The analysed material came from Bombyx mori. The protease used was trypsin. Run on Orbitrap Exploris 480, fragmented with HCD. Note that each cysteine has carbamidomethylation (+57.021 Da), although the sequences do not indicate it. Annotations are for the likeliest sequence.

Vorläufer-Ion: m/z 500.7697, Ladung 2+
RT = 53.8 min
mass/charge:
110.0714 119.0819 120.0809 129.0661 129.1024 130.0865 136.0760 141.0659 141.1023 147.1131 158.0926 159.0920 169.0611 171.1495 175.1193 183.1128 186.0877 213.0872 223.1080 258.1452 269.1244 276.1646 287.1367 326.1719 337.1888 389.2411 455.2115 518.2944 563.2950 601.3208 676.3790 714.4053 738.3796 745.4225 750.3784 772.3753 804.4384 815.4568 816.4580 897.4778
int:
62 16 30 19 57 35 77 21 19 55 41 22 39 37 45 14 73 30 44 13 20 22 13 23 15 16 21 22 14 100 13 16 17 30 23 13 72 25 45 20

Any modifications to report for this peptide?
No, none.

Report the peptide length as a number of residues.
9 amino acid residues.

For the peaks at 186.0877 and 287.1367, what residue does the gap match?
They sit 101.0490 apart, and that matches threonine (T) (residue mass 101.0477).

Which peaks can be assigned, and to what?
129.1024: y(1)-H2O | 130.0865: y(1)-NH3 | 147.1131: y(1) | 158.0926: a(2) | 169.0611: b(2)-NH3 | 186.0877: b(2) | 258.1452: y(2)-H2O | 269.1244: b(3)-H2O | 287.1367: b(3) | 326.1719: internal LPD | 389.2411: y(3) | 455.2115: internal PDIE | 601.3208: y(5) | 714.4053: y(6) | 815.4568: y(7)

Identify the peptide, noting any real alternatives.
1. GQTLPDIEK | 99%

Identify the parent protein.
Lysozyme (A0A8R2C9T3), residues 132 to 140.

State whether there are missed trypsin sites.
No.

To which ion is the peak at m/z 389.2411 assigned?
Identity of m/z 389.2411: y(3) - the last 3 residues (IEK), charge 1+.